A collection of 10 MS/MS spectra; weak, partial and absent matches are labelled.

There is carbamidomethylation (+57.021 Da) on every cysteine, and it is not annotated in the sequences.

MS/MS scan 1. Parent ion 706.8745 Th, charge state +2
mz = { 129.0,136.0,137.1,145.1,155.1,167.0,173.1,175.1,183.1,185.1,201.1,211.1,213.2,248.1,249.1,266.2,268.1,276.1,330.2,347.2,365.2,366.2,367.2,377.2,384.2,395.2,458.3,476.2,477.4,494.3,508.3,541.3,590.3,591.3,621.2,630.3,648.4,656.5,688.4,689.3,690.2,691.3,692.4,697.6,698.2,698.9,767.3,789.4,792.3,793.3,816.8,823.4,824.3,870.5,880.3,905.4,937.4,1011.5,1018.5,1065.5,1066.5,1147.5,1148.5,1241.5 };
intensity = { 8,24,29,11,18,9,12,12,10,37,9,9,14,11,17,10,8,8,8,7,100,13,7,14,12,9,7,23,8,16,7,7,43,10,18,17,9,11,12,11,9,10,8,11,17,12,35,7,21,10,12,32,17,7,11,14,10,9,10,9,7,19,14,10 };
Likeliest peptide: VR(+10)ELISDNQYR(+10)
Probability: 99%
Alternatives: none found
Mods: a heavy SILAC label on R2 and a heavy SILAC label on R11 | Neutral mass: 1411.734 Da
Interpreted peaks: imm. Y = 136.0 | y1-H2O = 167.0 | y1 = 185.1 | b2-H2O = 248.1 | b2-NH3 = 249.1 | b2 = 266.2 | y2-H2O = 330.2 | b3-H2O = 377.2 | b3 = 395.2 | y3-H2O = 458.3 | y3 = 476.2 | y3 13C = 477.4 | b4 = 508.3 | y4 = 590.3 | y4 13C = 591.3 | b5 = 621.2 | b6-NH3 = 691.3 | y6 = 792.3 | y6 13C = 793.3 | b7 = 823.4 | b7 13C = 824.3 | y7 = 905.4 | b8 = 937.4 | y8 = 1018.5 | b9 = 1065.5 | b9 13C = 1066.5 | y9 = 1147.5 | y9 13C = 1148.5

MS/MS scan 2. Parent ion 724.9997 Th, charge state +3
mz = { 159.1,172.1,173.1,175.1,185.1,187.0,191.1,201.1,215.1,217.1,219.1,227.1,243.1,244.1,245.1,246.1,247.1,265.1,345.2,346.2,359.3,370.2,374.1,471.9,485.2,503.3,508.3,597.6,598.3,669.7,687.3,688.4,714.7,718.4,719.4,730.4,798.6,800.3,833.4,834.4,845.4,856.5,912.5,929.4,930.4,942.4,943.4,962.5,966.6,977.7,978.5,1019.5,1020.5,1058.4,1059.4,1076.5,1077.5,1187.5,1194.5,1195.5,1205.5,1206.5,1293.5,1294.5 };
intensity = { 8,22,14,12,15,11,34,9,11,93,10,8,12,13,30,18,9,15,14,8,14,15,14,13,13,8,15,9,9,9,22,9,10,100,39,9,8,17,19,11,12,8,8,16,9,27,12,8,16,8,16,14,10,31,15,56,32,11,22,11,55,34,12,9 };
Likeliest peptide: SMDQDFGVVK(+8)EEISDDNAR(+10)
Probability: 99%
Alternatives: none found
Mods: a heavy SILAC label on K10 and a heavy SILAC label on R19 | Neutral mass: 2171.977 Da
Interpreted peaks: y1 = 185.1 | a2 = 191.1 | b2 = 219.1 | y4²⁺ = 243.1 | y3 = 370.2 | y4 = 485.2 | y10²⁺ = 597.6 | y6 or b12²⁺ = 687.3 | y7 = 800.3 | y15²⁺ = 856.5 | y8 = 929.4 | y8 13C = 930.4 | y9 = 1058.4 | y9 13C = 1059.4 | y10 = 1194.5 | y10 13C = 1195.5 | y11 = 1293.5 | y11 13C = 1294.5

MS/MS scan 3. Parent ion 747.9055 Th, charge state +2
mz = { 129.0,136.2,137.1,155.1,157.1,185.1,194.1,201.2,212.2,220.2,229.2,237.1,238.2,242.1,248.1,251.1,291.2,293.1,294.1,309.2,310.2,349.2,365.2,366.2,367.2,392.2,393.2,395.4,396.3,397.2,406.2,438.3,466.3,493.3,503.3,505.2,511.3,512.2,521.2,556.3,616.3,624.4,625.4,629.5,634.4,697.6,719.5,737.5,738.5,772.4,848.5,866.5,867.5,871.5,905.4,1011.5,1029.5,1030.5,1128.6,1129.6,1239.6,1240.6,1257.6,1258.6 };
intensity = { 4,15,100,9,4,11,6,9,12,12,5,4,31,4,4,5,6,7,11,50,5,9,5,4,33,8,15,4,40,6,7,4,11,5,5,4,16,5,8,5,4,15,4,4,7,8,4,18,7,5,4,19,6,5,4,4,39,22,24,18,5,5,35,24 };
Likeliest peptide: TK(+8)EVYELLDSPGK(+8)
Probability: 99%
Alternatives: none found
Mods: a heavy SILAC label on K2 and a heavy SILAC label on K13 | Neutral mass: 1493.796 Da
Interpreted peaks: imm. Y = 136.2 | y1-H2O = 137.1 | y1 = 155.1 | y2-H2O = 194.1 | y2 = 212.2 | b2-H2O = 220.2 | b2 = 238.2 | y3-H2O = 291.2 | y3 = 309.2 | b3-H2O = 349.2 | b3 = 367.2 | y4 = 396.3 | y4 13C = 397.2 | a4 = 438.3 | b4 = 466.3 | y5-H2O = 493.3 | y5 = 511.3 | y5 13C = 512.2 | y6 = 624.4 | y6 13C = 625.4 | y12²⁺ = 697.6 | y7-H2O = 719.5 | y7 = 737.5 | y7 13C = 738.5 | y8-H2O = 848.5 | y8 = 866.5 | y8 13C = 867.5 | b7 = 871.5 | y9-H2O = 1011.5 | y9 = 1029.5 | y9 13C = 1030.5 | y10 = 1128.6 | y10 13C = 1129.6 | y11-H2O = 1239.6 | y11 = 1257.6 | y11 13C = 1258.6

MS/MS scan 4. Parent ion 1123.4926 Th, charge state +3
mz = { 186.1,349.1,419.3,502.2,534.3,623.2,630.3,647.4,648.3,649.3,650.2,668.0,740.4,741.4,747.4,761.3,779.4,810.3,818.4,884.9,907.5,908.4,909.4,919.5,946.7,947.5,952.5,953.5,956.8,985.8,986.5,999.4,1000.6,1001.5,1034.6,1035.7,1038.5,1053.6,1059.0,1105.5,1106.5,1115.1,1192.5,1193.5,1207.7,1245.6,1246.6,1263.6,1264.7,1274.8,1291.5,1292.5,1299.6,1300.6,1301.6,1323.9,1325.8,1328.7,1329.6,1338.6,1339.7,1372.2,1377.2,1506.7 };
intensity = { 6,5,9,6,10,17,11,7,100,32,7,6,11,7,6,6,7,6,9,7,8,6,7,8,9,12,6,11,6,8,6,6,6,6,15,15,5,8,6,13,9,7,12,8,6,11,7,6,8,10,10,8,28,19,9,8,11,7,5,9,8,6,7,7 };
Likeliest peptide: unknown
Neutral mass: 3367.456 Da

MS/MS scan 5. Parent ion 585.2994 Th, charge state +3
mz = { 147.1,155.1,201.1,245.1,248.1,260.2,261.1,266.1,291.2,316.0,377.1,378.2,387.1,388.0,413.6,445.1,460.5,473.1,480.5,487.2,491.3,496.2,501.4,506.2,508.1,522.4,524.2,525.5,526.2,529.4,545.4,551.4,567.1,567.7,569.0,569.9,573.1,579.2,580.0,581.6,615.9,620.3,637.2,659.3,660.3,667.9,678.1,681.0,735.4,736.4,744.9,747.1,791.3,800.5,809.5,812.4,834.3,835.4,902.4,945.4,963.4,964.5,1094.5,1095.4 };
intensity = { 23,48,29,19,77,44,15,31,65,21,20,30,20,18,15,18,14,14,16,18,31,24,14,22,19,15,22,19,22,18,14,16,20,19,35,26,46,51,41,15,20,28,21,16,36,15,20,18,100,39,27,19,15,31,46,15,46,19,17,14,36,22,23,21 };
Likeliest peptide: K(+8)EEEK(+8)MEVDEAEK(+8)K(+8)
Probability: 99%
Alternatives: none found
Mods: a heavy SILAC label on K1, a heavy SILAC label on K5, a heavy SILAC label on K13 and a heavy SILAC label on K14 | Neutral mass: 1752.876 Da
Interpreted peaks: y1 = 155.1 | b2-H2O = 248.1 | b2 = 266.1 | y2 = 291.2 | b3-H2O = 377.1 | y4 = 491.3 | a4 = 496.2 | b8-H2O²⁺ = 501.4 | b4-H2O = 506.2 | b4 = 524.2 | b9²⁺ = 567.7 | y10²⁺ = 615.9 | y5 = 620.3 | b5 = 660.3 | b11²⁺ = 667.9 | y6 = 735.4 | y6 13C = 736.4 | y12²⁺ = 744.9 | b6 or b13-H2O²⁺ = 791.3 | b13²⁺ = 800.5 | y13²⁺ = 809.5 | y7 = 834.3 | y7 13C = 835.4 | b7-H2O = 902.4 | y8-H2O = 945.4 | y8 = 963.4 | y8 13C = 964.5 | y9 = 1094.5

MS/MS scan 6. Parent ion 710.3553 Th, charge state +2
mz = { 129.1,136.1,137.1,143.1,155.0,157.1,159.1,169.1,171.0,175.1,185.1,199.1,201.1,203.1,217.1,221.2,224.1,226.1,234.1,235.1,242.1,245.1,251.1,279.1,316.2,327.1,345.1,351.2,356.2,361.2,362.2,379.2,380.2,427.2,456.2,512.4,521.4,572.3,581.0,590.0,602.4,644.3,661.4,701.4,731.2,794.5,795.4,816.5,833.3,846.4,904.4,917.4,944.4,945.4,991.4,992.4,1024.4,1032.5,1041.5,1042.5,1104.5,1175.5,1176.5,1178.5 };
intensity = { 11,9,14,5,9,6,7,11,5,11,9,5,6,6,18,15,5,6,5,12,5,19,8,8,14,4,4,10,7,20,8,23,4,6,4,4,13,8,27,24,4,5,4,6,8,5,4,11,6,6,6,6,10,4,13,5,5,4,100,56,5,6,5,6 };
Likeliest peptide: IMAISAGDAYASNK(+8)
Probability: 99%
Alternatives: none found
Mods: a heavy SILAC label on K14 | Neutral mass: 1418.696 Da
Interpreted peaks: imm. Y = 136.1 | y1-H2O = 137.1 | y1 = 155.0 | a2 = 217.1 | b2 = 245.1 | y2-H2O = 251.1 | b3 = 316.2 | y3 = 356.2 | y4 = 427.2 | y5-H2O = 572.3 | y6 = 661.4 | precursor-H2O²⁺ = 701.4 | y8 = 833.3 | y9 = 904.4 | y10 = 991.4 | y10 13C = 992.4 | y11 = 1104.5 | y12 = 1175.5 | y12 13C = 1176.5

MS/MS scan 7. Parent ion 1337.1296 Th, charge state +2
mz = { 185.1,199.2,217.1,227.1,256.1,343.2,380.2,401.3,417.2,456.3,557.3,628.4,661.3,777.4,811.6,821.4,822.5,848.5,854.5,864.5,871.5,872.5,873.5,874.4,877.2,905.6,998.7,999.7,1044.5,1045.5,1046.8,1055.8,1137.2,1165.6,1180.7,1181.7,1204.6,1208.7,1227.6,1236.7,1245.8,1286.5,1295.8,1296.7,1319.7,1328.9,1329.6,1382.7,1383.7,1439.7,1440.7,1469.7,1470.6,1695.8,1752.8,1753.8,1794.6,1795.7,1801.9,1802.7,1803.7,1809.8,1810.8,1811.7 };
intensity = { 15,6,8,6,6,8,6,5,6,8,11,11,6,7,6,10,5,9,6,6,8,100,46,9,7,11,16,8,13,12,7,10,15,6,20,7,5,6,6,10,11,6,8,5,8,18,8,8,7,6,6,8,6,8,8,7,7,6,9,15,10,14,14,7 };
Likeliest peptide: LASEYNWGGPESSDK(+8)GDPFATLSAR(+10)
Probability: 99%
Alternatives: none found
Mods: a heavy SILAC label on K15 and a heavy SILAC label on R25 | Neutral mass: 2672.245 Da
Interpreted peaks: y1 or b2 = 185.1 | y2 = 256.1 | y3 = 343.2 | b4 = 401.3 | y4 = 456.3 | y5 = 557.3 | y6 = 628.4 | b6-NH3 = 661.3 | y16²⁺ = 848.5 | y8-H2O = 854.5 | b7 = 864.5 | y8 = 872.5 | y8 13C = 873.5 | y17²⁺ = 877.2 | y18²⁺ = 905.6 | y19²⁺ = 998.7 | y10 = 1044.5 | y20²⁺ = 1055.8 | y21²⁺ = 1137.2 | y11 = 1180.7 | y11 13C = 1181.7 | b11 = 1204.6 | y12 = 1295.8 | y12 13C = 1296.7 | y13 = 1382.7 | y13 13C = 1383.7 | y14 = 1469.7 | y14 13C = 1470.6 | y16 = 1695.8 | y17 = 1752.8 | y17 13C = 1753.8 | b17 = 1801.9 | y18 = 1809.8 | y18 13C = 1810.8

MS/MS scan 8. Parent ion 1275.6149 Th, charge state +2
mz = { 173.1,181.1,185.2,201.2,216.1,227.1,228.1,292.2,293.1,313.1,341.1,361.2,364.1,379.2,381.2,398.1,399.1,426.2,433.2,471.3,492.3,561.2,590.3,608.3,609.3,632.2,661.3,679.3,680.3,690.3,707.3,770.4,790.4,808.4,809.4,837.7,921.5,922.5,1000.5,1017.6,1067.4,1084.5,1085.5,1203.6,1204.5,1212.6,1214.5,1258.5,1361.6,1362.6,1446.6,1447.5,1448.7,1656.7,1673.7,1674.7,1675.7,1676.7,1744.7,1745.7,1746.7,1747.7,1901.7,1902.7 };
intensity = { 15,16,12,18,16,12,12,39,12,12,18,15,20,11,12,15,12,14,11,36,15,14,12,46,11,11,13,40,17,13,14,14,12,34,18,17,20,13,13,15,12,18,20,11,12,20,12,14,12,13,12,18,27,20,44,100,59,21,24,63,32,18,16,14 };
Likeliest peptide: SLYQSAGVAPESFEYIEAHGTGTK(+8)
Probability: 99%
Alternatives: none found
Mods: a heavy SILAC label on K24 | Neutral mass: 2549.215 Da
Interpreted peaks: a2 = 173.1 | b2 = 201.2 | y3 = 313.1 | b3 = 364.1 | y5 = 471.3 | b4 = 492.3 | b5-H2O = 561.2 | y6-H2O = 590.3 | y6 = 608.3 | y6 13C = 609.3 | b6-H2O = 632.2 | y7-H2O = 661.3 | y7 = 679.3 | y7 13C = 680.3 | b7-NH3 = 690.3 | b7 = 707.3 | y8-H2O = 790.4 | y8 = 808.4 | y8 13C = 809.4 | y15²⁺ = 837.7 | y9 = 921.5 | y10-NH3 = 1067.4 | y10 = 1084.5 | b11-H2O = 1085.5 | y13 = 1447.5 | b14-H2O = 1448.7 | y15-NH3 = 1656.7 | y15 = 1673.7 | y16 = 1744.7

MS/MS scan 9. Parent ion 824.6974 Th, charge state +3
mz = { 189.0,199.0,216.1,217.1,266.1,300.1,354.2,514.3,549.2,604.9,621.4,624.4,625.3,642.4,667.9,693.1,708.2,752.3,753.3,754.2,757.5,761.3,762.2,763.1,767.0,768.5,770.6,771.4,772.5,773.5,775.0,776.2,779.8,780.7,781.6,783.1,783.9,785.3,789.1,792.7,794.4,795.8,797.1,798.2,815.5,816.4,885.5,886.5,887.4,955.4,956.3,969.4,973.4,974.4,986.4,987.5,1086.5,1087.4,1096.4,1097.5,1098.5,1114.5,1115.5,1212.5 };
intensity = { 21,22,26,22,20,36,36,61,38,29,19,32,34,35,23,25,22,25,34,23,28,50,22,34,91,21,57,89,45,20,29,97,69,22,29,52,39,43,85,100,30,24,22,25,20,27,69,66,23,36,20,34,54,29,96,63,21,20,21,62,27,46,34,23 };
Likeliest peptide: DTTSDK(+8)DDSLGSQQTNEQCAQK(+8)
Probability: 99%
Alternatives: none found
Mods: a heavy SILAC label on K6 and a heavy SILAC label on K22 | Neutral mass: 2471.070 Da
Interpreted peaks: a2 = 189.0 | b2-H2O = 199.0 | y2-NH3 = 266.1 | b3-H2O = 300.1 | y3 = 354.2 | y4 = 514.3 | y5-H2O = 624.4 | y5 = 642.4 | y6 or b7 = 771.4 | y7 = 885.5 | b9-H2O = 955.4 | b9-H2O 13C = 956.3 | b9 = 973.4 | b9 13C = 974.4 | y8 = 986.4 | y8 13C = 987.5 | b10 = 1086.5 | y9-H2O = 1096.4 | y9 = 1114.5 | y9 13C = 1115.5

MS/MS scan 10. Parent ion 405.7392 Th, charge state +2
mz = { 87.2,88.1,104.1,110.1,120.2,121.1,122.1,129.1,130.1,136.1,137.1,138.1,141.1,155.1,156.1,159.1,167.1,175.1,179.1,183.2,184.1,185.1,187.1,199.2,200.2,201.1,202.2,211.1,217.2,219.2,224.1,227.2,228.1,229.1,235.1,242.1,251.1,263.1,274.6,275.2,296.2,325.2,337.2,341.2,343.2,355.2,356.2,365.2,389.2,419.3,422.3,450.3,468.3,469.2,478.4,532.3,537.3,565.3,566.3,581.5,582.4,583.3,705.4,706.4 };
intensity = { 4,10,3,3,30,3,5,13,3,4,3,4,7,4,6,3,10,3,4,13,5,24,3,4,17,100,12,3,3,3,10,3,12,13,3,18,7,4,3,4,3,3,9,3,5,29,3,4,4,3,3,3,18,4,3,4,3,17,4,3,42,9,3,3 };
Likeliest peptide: DLNILGR(+10)
Probability: 99%
Alternatives: none found
Mods: a heavy SILAC label on R7 | Neutral mass: 809.464 Da
Interpreted peaks: a1 = 88.1 | y1-H2O = 167.1 | y1 = 185.1 | a2 = 201.1 | b2-H2O = 211.1 | y2-H2O = 224.1 | b2 = 229.1 | y2 = 242.1 | b3-H2O = 325.2 | y3-H2O = 337.2 | b3 = 343.2 | y3 = 355.2 | y3 13C = 356.2 | y4 = 468.3 | y4 13C = 469.2 | y5-NH3 = 565.3 | y5-NH3 13C = 566.3 | y5 = 582.4 | y5 13C = 583.3

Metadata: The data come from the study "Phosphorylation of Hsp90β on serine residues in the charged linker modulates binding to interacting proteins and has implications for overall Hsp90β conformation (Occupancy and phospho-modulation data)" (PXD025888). The sample under study is from Homo sapiens. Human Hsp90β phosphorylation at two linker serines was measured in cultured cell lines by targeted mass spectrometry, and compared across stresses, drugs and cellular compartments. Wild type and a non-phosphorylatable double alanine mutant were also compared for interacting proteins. Analysis was carried out on Orbitrap Fusion. MS2 resolution: low (0.5 m/z tolerance).